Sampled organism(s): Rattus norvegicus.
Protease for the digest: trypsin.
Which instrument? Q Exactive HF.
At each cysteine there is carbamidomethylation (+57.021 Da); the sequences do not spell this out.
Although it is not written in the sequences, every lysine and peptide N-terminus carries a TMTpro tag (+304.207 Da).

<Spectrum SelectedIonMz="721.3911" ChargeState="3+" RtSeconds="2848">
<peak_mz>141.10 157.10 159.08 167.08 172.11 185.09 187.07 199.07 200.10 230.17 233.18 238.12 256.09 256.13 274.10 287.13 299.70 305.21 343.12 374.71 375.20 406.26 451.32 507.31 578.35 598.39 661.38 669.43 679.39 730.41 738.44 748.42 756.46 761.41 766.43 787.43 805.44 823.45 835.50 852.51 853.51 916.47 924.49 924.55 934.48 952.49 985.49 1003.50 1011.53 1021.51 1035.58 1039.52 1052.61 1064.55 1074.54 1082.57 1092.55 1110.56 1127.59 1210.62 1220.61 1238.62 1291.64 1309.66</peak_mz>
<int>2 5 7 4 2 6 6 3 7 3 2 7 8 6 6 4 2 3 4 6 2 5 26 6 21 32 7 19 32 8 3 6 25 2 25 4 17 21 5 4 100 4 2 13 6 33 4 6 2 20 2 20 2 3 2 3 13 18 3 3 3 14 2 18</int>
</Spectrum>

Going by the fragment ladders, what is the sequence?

Converting the precursor at m/z 721.3911 (3+) to neutral mass gives 2161.151 Da.

Beginning at water plus a proton (19.018), read the y ions from the C-terminus:
y1 451.32: +432.30 = K(+304.21)
y2 598.39: +147.07 = F
y3 669.43: +71.04 = A
y4 756.46: +87.03 = S
y5 853.51: +97.05 = P
y6 924.55: +71.04 = A
y7 1052.61: +128.06 = Q
The last y ion falls 1109.55 short of MH+, which corresponds to a stretch of undetermined residues

b-ion ladder, read starting at the N-terminus, from a single proton (1.007):
b1 406.26: +405.25 = T with the terminal +304.21
b2 507.31: +101.05 = T
b3 578.35: +71.04 = A
b4 679.39: +101.04 = T
b5 766.43: +87.04 = S
b6 823.45: +57.02 = G
b7 952.49: +129.04 = E
b8 1039.52: +87.03 = S
b9 1110.56: +71.04 = A
b10 1238.62: +128.06 = Q
b11 1309.66: +71.04 = A

We match the spectrum to TTATSGESAQAPSAFK, calculated mass 2161.151 Da.

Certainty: almost certain, 99%
Peak identities:
157.10  PS-28 internal
159.08  SA internal
167.08  PS-18 internal
172.11  AQ-28 internal
185.09  PS internal
187.07  GE internal
200.10  AQ internal
238.12  APS-18 internal
256.09  SGE-18 internal
256.13  APS internal
274.10  SGE internal
287.13  SAQ internal
299.70  y2^2
305.21  cleaved tag
406.26  b1
451.32  y1
507.31  b2
578.35  b3
598.39  y2
661.38  b4-18
669.43  y3
679.39  b4
738.44  y4-18
748.42  b5-18
756.46  y4
766.43  b5
805.44  b6-18
823.45  b6
835.50  y5-18
853.51  y5
924.49  a7
924.55  y6
934.48  b7-18
952.49  b7
1011.53  a8
1021.51  b8-18
1035.58  y7-17
1039.52  b8
1052.61  y7
1082.57  a9
1092.55  b9-18
1110.56  b9
1210.62  a10
1220.61  b10-18
1238.62  b10
1291.64  b11-18
1309.66  b11